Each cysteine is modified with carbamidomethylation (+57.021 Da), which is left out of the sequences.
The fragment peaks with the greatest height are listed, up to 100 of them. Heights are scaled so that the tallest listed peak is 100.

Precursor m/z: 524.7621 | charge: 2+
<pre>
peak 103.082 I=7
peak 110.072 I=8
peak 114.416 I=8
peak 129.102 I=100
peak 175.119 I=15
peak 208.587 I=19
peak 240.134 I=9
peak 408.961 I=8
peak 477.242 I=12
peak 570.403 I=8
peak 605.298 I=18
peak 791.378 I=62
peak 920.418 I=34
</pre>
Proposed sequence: KEWQSSQR
Estimated confidence: confident, 99%
Modifications: none
Molecular formula: C44H69N15O15
Mass error: -0.1 ppm
Intensity explained: 49%
From protein: Early endosome antigen 1 (EEA1, Q15075)
Protein positions: 1255-1262
Organism: Homo sapiens
Stretches of unproven order: S5-Q7
Identified fragments: y1 175.12; b2-H2O 240.13; y4 477.24; y5 605.30; y6 791.38; y7 920.42

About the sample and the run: Sample organism: Homo sapiens. Experimental condition: run type: fraction series; material: kidney cortex biopsy, pooled; fraction: gel slice 05. Proteolysis was carried out with trypsin. Instrument: Q Exactive HF.